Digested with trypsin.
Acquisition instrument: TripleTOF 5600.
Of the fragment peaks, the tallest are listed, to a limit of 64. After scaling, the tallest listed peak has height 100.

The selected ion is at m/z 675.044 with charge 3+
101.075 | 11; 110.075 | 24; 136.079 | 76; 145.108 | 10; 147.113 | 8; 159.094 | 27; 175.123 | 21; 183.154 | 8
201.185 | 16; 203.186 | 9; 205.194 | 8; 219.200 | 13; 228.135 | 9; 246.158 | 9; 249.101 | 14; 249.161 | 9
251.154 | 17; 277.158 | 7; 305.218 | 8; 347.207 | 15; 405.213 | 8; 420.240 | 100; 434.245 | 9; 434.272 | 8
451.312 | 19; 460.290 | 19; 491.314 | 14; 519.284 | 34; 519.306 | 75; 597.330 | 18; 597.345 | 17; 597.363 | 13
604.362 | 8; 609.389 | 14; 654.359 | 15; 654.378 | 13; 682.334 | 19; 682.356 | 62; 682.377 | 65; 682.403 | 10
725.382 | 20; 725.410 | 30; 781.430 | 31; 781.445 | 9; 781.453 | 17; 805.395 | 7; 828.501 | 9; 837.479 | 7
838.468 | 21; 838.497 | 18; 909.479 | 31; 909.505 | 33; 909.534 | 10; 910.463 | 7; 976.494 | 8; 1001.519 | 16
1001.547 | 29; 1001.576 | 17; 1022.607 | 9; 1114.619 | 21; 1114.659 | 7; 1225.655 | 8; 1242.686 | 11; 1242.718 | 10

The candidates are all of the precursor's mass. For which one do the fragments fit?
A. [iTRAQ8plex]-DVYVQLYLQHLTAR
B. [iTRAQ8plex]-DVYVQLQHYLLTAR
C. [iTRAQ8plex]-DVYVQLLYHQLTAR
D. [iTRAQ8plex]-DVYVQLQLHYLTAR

Option A. Number of matched b and y ions: 14 for A, 11 for B, 12 for C and 11 for D.

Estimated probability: 99%
Ions assigned: b1 = 420.240; Imm-Y = 136.079; b2 = 519.306; b3 = 682.377; b5 = 909.505; y6 = 725.410; y8 = 1001.547; Imm-H = 110.075; y9 = 1114.619; y1 = 175.123; y4 = 460.290; y7 = 838.497; y5 = 597.345; y3 = 347.207; a2 = 491.314; a3 = 654.378; y10 = 1242.686; b6 = 1022.607; y2 = 246.158; b4 = 781.445; int(QLY) = 405.213; y10-NH3 = 1225.655